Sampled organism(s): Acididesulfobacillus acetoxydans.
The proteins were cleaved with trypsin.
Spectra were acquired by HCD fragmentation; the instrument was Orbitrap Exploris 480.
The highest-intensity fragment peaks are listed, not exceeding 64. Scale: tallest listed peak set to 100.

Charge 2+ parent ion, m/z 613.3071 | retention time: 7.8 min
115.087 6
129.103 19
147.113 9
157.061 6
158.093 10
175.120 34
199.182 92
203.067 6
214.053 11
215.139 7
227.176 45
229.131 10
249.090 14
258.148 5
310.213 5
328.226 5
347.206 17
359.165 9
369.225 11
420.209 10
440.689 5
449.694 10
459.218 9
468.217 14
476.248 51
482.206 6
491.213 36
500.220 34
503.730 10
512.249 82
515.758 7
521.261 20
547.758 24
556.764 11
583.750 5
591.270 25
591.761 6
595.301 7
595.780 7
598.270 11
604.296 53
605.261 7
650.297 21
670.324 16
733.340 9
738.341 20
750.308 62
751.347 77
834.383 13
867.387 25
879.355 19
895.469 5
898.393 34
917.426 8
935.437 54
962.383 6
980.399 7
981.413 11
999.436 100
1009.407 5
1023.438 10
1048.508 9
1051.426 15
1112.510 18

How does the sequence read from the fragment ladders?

For the precursor at m/z 613.3071 in charge state 2+, the neutral mass is 1224.600 Da.

Start at 19.018 (water plus a proton) and follow the y series from the C-terminus:
y1 147.113: +128.095 = K
y(n) 420.209: +273.096 = a gap (could be S + W, in either order)
y(n) 521.261: +101.052 = T
y(n) 650.297: +129.036 = E
y(n) 751.347: +101.050 = T
y(n) 898.393: +147.046 = M(+15.99)
y(n) 999.436: +101.043 = T
y(n) 1112.510: +113.074 = L/I
From: last y ion; to: whole peptide (MH+); difference: 113.10 = L/I

b ladder from the N-terminus, baseline proton = 1.007:
b2 227.176: +226.169 = perhaps L/I + L/I
b3 328.226: +101.050 = T

Reading, N- to C-terminus: LLTM[+15.9949]TET[273.096 Da]K (unresolved stretches are given as masses). I and L are not distinguished.

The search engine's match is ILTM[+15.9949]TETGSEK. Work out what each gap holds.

Gap 273.096 -> GSE (273.096)
Total: 1224.591 Da calculated, 1224.600 Da from the precursor.

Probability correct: 0.99
Fragment matches: y1-18 (129.103) | y1 (147.113) | a2 (199.182) | internal-LT (215.139) | b2 (227.176) | internal-TM[+15.9949] (249.090) | y2-18 (258.148) | b3-18 (310.213) | b3 (328.226) | y4 (420.209) | y8-18^2 (440.689) | y8^2 (449.694) | y9-18^2 (491.213) | y9^2 (500.220) | y5 (521.261) | y10-18^2 (547.758) | y10^2 (556.764) | precursor-18^2 (604.296) | y6 (650.297) | y7-18 (733.340) | y7 (751.347) | y8-64 (834.383) | y8 (898.393) | y9-64 (935.437) | y9-18 (981.413) | y9 (999.436) | y10 (1112.510)
Likely interfering peptide: SDREFDETAR (2+, m/z 613.28): y1 (175.120) | b2 (203.067) | y3 (347.206) | y4 (476.248) | y6 (738.341) | b6 (750.308) | y7 (867.387) | b7 (879.355) | b8 (980.399)